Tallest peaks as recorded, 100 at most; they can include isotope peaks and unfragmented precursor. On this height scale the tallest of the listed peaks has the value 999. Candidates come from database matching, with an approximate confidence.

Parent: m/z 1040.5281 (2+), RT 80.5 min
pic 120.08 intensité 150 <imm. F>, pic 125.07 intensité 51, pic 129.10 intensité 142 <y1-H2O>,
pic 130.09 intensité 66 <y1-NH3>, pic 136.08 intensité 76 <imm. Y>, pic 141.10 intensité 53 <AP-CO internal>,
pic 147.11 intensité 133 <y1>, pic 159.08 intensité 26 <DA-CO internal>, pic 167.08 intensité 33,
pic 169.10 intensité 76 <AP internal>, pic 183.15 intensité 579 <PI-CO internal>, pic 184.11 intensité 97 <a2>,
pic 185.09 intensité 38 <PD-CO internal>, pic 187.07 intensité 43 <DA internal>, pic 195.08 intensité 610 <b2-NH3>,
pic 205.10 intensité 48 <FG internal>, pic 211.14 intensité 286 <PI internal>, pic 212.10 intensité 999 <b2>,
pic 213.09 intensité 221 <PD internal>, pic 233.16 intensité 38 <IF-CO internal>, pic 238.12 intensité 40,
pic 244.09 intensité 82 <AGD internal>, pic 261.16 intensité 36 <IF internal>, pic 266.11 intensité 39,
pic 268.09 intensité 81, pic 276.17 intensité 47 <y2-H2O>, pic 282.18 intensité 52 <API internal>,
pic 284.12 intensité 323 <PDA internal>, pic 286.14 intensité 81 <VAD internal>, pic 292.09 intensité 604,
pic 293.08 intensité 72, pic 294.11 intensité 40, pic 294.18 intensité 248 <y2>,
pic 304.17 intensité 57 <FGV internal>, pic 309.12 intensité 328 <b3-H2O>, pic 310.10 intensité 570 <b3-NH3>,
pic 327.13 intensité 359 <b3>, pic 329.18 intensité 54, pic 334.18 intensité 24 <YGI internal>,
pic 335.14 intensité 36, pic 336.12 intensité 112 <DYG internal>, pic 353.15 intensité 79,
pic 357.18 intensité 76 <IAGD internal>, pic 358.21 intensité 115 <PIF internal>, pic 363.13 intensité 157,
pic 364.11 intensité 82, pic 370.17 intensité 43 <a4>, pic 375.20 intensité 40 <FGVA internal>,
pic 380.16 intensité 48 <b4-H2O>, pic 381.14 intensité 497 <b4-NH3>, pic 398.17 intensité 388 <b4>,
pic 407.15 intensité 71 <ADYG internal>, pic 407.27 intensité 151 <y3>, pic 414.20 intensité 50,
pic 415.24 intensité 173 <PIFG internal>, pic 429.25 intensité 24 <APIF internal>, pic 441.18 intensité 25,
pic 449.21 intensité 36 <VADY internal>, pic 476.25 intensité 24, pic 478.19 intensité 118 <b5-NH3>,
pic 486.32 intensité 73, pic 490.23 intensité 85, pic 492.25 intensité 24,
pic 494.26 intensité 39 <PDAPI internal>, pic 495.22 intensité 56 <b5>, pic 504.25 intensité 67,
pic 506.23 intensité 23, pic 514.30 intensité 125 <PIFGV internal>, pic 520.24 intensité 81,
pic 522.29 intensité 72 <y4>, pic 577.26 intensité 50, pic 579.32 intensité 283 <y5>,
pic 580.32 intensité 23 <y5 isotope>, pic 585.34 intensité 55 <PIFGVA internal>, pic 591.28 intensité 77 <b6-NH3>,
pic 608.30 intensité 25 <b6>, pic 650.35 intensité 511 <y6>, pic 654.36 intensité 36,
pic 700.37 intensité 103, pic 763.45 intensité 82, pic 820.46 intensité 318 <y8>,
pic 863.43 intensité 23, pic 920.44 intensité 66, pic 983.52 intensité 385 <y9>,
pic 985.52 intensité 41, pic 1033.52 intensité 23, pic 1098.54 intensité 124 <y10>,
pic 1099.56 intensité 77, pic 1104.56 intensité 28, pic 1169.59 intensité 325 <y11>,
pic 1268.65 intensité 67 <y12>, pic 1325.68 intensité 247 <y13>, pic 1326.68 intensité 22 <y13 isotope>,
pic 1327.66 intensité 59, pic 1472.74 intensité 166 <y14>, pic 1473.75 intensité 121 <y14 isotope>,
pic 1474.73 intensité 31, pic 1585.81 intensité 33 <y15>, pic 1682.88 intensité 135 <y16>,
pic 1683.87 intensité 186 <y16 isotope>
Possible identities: {"NPDAPIFGVADYGIAGDLFK": "99%"}
PTMs: none; Calculated mass: 2079.0313 Da; Intensity explained: 82%; Bond coverage: 17 of 19; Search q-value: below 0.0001; Protein match: Electron transfer flavoprotein subunit alpha (HMPREF9195_00090, A0AA87NNY1); Location: 332-351; Order not shown by the fragments: N1-P2, G13-I14

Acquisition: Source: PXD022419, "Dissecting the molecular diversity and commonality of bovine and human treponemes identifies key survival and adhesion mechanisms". Sample conditions: material: cell pellet. Proteolysis: trypsin. The peptides were measured on Q Exactive.